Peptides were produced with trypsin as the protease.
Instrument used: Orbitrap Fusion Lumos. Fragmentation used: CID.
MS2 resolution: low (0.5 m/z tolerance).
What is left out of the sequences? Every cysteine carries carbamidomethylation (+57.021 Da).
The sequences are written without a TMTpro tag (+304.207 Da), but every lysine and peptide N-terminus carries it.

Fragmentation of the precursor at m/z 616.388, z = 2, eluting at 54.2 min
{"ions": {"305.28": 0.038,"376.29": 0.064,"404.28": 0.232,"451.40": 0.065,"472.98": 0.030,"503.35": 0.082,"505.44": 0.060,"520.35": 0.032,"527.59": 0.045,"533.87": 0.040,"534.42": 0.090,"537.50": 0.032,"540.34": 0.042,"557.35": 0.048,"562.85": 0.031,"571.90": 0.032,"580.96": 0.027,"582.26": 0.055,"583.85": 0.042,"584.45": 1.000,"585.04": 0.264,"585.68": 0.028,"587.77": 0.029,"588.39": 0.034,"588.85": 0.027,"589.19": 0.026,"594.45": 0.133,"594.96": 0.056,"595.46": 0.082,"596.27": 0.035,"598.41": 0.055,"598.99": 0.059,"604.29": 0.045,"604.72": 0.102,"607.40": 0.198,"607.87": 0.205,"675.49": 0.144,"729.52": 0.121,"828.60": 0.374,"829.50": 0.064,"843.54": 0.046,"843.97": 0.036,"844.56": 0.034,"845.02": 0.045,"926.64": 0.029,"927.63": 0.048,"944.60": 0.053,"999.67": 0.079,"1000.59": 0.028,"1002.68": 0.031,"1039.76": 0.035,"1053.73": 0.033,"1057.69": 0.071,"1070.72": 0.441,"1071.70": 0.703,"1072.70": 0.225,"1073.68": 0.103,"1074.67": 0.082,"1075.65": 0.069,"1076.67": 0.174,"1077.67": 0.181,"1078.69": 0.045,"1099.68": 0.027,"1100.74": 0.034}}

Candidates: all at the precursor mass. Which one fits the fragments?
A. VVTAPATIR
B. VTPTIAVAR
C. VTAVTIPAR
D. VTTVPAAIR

A fits best. Number of matched b and y ions: 10 for A, 4 for B, 6 for C and 6 for D.

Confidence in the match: very high
Peak identities:
a1: 376.29
b1: 404.28
b2: 503.35
y5-17: 540.34
y5: 557.35
precursor-18^2: 607.40
b4: 675.49
y7: 729.52
y8: 828.60
y8 13C: 829.50
b6: 843.54
b7-18: 926.64
b7: 944.60
b8-18: 1039.76
b8: 1057.69